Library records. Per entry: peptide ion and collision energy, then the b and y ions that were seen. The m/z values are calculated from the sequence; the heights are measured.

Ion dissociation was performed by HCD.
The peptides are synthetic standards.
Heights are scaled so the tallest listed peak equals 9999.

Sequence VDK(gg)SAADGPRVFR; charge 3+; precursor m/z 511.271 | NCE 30
538.286 : 9999 (y10^2)
366.219 : 7099 (y6^2)
716.868 : 6401 (y12^2)
659.355 : 4699 (y11^2)
494.770 : 2300 (y9^2)
459.251 : 1400 (y8^2)
215.103 : 800 (b2)
457.241 : 800 (b3)
731.431 : 800 (y6)
175.119 : 600 (y1)
679.347 : 300 (b12^2)
801.374 : 300 (b7)
423.733 : 200 (y7^2)
544.273 : 100 (b4)

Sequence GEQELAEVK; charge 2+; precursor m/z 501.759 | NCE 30
688.388 : 9999 (y6)
446.261 : 8798 (y4)
816.446 : 8798 (y7)
187.071 : 8300 (b2)
559.345 : 7900 (y5)
246.181 : 6498 (y2)
147.113 : 4599 (y1)
375.224 : 3300 (y3)
315.130 : 2099 (b3)
408.727 : 1400 (y7^2)
444.173 : 900 (b4)
280.176 : 700 (y5^2)
557.257 : 400 (b5)

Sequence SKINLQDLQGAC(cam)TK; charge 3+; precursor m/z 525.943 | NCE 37
536.250 : 9999 (y5)
799.431 : 5297 (b7)
408.191 : 3401 (y3)
216.134 : 2900 (b2)
664.308 : 2700 (y6)
147.113 : 2600 (y1)
248.160 : 2500 (y2)
443.261 : 1999 (b4)
556.345 : 1999 (b5)
479.228 : 1400 (y4)
329.218 : 1300 (b3)
777.392 : 1000 (y7)
892.419 : 900 (y8)
684.404 : 800 (b6)
567.285 : 600 (y10^2)
912.515 : 500 (b8)
400.219 : 400 (b7^2)

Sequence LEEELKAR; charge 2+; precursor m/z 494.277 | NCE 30
745.420 : 9999 (y6)
246.156 : 8300 (y2)
243.134 : 4399 (b2)
874.463 : 4299 (y7)
437.735 : 3601 (y7^2)
175.119 : 3200 (y1)
373.214 : 2600 (y6^2)
616.378 : 2600 (y5)
487.335 : 2099 (y4)
374.251 : 1400 (y3)
372.177 : 900 (b3)
244.171 : 800 (y4^2)
501.219 : 700 (b4)

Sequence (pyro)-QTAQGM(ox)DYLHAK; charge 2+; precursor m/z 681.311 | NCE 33
355.209 : 9999 (y3)
950.440 : 8900 (y8)
218.150 : 6298 (y2)
469.204 : 4599 (b5)
746.383 : 4499 (y6)
468.293 : 3999 (y4)
631.356 : 3401 (y5)
147.113 : 2900 (y1)
412.183 : 2800 (b4)
284.124 : 1700 (b3)
731.266 : 1500 (b7)
893.419 : 1500 (y7)
475.724 : 1100 (y8^2)
575.271 : 900 (y10^2)
539.753 : 700 (y9^2)
616.240 : 700 (b6)
1144.473 : 700 (b10)
213.087 : 500 (b2)
1215.510 : 400 (b11)
447.213 : 300 (y7^2)
1078.499 : 300 (y9)
625.795 : 100 (y11^2)
1007.414 : 100 (b9)

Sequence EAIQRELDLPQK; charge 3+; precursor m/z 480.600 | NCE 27
563.814 : 9999 (y9^2)
372.224 : 6899 (y3)
499.785 : 6298 (y8^2)
600.335 : 4899 (y5)
620.356 : 4799 (y10^2)
485.308 : 3798 (y4)
655.875 : 1200 (y11^2)
147.113 : 1000 (y1)
713.419 : 1000 (y6)
201.087 : 800 (b2)
186.616 : 700 (y3^2)
275.171 : 500 (y2)
842.462 : 300 (y7)
243.158 : 200 (y4^2)
583.314 : 200 (b10^2)
955.484 : 200 (b8)
727.373 : 100 (b6)

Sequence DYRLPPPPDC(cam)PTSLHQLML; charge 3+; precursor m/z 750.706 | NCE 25
371.698 : 9999 (b6^2)
994.488 : 6816 (b17^2)
420.224 : 6362 (b7^2)
323.171 : 5454 (b5^2)
1039.560 : 4091 (y9)
548.283 : 3181 (b4)
1051.521 : 3181 (b9)
263.142 : 2727 (y2)
520.284 : 2727 (y9^2)
742.388 : 2727 (b6)
1060.009 : 2727 (b18^2)
132.102 : 1817 (y1)
606.279 : 1817 (b10^2)
645.336 : 1817 (b5)
937.946 : 1817 (b16^2)
526.264 : 1363 (b9^2)
600.299 : 1363 (y10^2)
1211.551 : 1363 (b10)
641.344 : 909 (y5)
754.865 : 909 (y13^2)
803.392 : 909 (y14^2)
841.460 : 909 (y7)
851.918 : 909 (y15^2)
908.460 : 909 (y16^2)
1411.671 : 909 (y12)
435.199 : 454 (b3)
468.751 : 454 (b8^2)
873.917 : 454 (b15^2)
1199.591 : 454 (y10)

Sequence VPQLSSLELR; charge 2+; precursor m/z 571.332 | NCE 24
521.798 : 9999 (y9^2)
704.394 : 1300 (y6)
817.478 : 1000 (y7)
945.536 : 900 (y8)
197.128 : 600 (b2)
288.203 : 600 (y2)
438.271 : 500 (b4)
325.187 : 400 (b3)
473.272 : 400 (y8^2)
617.362 : 400 (y5)
417.246 : 200 (y3)
525.303 : 200 (b5)
530.330 : 200 (y4)
854.462 : 200 (b8)
1042.589 : 200 (y9)

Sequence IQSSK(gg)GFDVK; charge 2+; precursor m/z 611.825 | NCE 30
981.500 : 9999 (y8)
242.150 : 3701 (b2)
246.181 : 3000 (y2)
565.298 : 1999 (y5)
894.468 : 1500 (y7)
147.113 : 1400 (y1)
555.283 : 900 (y9^2)
807.436 : 800 (y6)
361.208 : 700 (y3)
329.182 : 600 (b3)
1109.559 : 600 (y9)
977.469 : 500 (b8)
491.254 : 300 (y8^2)
508.277 : 300 (y4)
658.352 : 200 (b5)
447.738 : 100 (y7^2)
1076.537 : 100 (b9)

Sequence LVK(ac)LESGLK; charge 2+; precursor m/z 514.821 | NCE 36
816.483 : 9999 (y7)
646.377 : 7402 (y6)
404.250 : 5000 (y4)
533.293 : 4099 (y5)
147.113 : 3100 (y1)
383.265 : 2600 (b3)
915.551 : 2500 (y8)
213.160 : 2300 (b2)
317.218 : 2099 (y3)
260.197 : 1800 (y2)
408.745 : 1800 (y7^2)
458.279 : 1100 (y8^2)

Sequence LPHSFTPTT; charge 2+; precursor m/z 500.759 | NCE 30
120.066 : 9999 (y1)
683.351 : 6498 (b6)
318.166 : 4299 (y3)
390.706 : 2700 (b7^2)
348.203 : 1800 (b3)
881.452 : 1800 (b8)
211.144 : 1300 (b2)
441.229 : 1300 (b8^2)
221.113 : 1200 (y2)
582.303 : 1100 (b5)
419.214 : 900 (y4)
653.314 : 900 (y6)